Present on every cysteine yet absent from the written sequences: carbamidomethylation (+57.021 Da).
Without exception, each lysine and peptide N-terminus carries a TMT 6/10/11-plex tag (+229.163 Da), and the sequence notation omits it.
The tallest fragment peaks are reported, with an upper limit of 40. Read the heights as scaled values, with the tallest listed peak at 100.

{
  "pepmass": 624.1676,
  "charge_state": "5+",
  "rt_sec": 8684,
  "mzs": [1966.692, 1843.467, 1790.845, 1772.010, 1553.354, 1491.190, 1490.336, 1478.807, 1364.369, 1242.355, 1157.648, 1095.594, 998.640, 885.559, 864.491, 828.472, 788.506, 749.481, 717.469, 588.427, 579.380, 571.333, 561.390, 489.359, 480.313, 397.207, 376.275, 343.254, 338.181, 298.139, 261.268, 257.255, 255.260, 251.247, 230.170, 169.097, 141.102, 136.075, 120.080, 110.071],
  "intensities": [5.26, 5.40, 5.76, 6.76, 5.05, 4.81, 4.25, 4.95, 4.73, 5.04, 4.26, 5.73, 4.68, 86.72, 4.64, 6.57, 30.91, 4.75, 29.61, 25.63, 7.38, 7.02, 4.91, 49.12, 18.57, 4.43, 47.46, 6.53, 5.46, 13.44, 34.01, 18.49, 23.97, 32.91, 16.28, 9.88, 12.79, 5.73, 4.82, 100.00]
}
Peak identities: 110.071 -> immonium H | 885.559 -> y6 | 489.359 -> y2 | 376.275 -> y1 | 788.506 -> y5 | 717.469 -> y4 | 588.427 -> y3 | 230.170 -> intact tag | 298.139 -> int. PAE | 141.102 -> int. PA-CO | 169.097 -> int. PA | 571.333 -> b7++ | 136.075 -> immonium Y | 338.181 -> int. LSH | 998.640 -> y7 | 397.207 -> int. PAEV
Leading candidate: GVGPEKDHVYLQLSHLPAEVLK
ID confidence: 90%
Explained intensity: 66%; Bond coverage: 8 of 21; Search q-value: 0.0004; Observed mass: 3115.802 Da

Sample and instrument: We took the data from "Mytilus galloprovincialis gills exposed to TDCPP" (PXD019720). The sample derives from Mytilus galloprovincialis. Proteins were proteolysed with trypsin. The instrument used was LTQ Orbitrap Elite.